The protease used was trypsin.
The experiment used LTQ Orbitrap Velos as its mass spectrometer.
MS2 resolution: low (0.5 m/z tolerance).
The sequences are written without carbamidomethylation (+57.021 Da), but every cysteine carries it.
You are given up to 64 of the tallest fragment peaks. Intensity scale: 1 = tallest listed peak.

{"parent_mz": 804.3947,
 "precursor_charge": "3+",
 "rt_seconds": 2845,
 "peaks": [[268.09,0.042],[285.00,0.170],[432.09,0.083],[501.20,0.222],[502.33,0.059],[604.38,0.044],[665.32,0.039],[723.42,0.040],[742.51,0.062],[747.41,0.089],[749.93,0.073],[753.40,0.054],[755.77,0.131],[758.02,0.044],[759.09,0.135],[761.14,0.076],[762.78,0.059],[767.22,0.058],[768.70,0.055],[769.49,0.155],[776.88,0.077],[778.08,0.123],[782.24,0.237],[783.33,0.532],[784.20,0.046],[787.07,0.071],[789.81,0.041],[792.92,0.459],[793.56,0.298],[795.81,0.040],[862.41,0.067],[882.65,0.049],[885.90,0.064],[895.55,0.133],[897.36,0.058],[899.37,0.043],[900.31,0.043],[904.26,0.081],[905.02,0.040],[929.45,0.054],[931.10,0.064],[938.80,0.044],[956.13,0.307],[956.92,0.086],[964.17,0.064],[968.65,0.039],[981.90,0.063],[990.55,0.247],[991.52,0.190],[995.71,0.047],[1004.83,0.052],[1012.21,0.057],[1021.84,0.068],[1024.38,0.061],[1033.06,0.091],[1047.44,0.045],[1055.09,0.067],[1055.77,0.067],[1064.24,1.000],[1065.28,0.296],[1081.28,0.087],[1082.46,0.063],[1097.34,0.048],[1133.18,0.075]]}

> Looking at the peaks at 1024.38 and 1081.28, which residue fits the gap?
A gap of 56.90 fits glycine (G), residue mass 57.02.

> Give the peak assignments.
b2 285.00
b3 432.09
y4 501.20
y4 M+1 502.33
b20(3+) or y20(3+) 755.77
b13(2+) 759.09
y7 782.24
y8 or y16-H2O(2+) 895.55
b16(2+) 899.37
y16(2+) 904.26
b17(2+) 956.13
b8 964.17
y18(2+) 990.55
y9 1024.38
y19(2+) 1064.24
y10 1081.28
y10 M+1 1082.46

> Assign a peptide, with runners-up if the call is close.
* FHFGDSLCTHKGEIPALPPCK (confidence 99%)